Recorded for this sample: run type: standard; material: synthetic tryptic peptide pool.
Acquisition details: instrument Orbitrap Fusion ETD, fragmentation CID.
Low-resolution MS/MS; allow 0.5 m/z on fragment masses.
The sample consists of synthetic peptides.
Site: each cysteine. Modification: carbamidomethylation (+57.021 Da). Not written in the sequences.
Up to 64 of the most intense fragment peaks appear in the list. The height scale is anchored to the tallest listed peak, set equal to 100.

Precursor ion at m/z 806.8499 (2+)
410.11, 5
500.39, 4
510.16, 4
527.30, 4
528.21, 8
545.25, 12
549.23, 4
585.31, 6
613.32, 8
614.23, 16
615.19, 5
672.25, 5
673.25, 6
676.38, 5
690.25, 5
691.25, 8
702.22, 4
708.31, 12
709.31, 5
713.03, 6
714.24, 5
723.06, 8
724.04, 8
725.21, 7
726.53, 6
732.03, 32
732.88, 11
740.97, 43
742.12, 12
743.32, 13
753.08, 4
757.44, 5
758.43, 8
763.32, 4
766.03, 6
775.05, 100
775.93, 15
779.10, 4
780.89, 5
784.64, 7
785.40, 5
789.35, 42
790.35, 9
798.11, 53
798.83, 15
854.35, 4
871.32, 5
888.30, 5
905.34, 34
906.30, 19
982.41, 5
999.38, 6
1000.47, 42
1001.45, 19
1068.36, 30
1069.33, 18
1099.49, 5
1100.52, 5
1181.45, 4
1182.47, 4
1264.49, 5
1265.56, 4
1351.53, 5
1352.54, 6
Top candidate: STENLYYQHQSEN
ID confidence: confident
Elemental formula: C68H97N19O27
Mass error: +3.2 ppm
Intensity explained: 43%
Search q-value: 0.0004
Explained peaks: 614.23: y5, 905.34: y7, 1068.36: y8, 1181.45: y9, 763.32: y12++, 545.25: b5, 708.31: b6, 871.32: b7, 999.38: b8, 1264.49: b10, 1351.53: b11, 740.97: b12++, 888.30: y7-NH3, 527.30: b5-H2O, 528.21: b5-NH3, 690.25: b6-H2O, 691.25: b6-NH3, 854.35: b7-NH3, 982.41: b8-NH3, 798.11: parent-H2O++, 798.83: parent-NH3++, 615.19: y5 13C, 709.31: b6 13C, 906.30: y7 13C, 1069.33: y8 13C, 1265.56: b10 13C